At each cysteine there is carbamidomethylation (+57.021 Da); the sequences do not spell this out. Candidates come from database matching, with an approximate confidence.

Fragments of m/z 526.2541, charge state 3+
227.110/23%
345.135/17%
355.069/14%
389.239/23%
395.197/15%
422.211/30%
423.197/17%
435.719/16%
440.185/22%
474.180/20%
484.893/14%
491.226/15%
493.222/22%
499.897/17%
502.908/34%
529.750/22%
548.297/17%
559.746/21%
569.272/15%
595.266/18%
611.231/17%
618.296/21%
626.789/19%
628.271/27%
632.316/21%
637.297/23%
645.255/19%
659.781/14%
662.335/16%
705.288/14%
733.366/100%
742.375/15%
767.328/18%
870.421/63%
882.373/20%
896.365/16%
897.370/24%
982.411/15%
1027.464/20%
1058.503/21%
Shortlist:
1. AHVNPSTHTENELK - 0.65
2. another sequence or form - 0.35
Neutral mass: 1575.740 Da
Interpreted peaks:
ion	m/z
internal TEN	345.135
y3	389.239
b4	422.211
internal PSTH	423.197
y7(2+)	435.719
internal TENE	474.180
y9(2+)	529.750
y10-H2O(2+)	569.272
y11-NH3(2+)	626.789
y5	632.316
y6	733.366
y7	870.421
y9	1058.503

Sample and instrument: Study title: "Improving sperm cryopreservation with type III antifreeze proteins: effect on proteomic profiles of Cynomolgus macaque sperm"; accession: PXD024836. Recorded for this sample: organism: Macaca fascicularis; material: sperm. Digestion protease: trypsin. Note that the instrument was timsTOF Pro.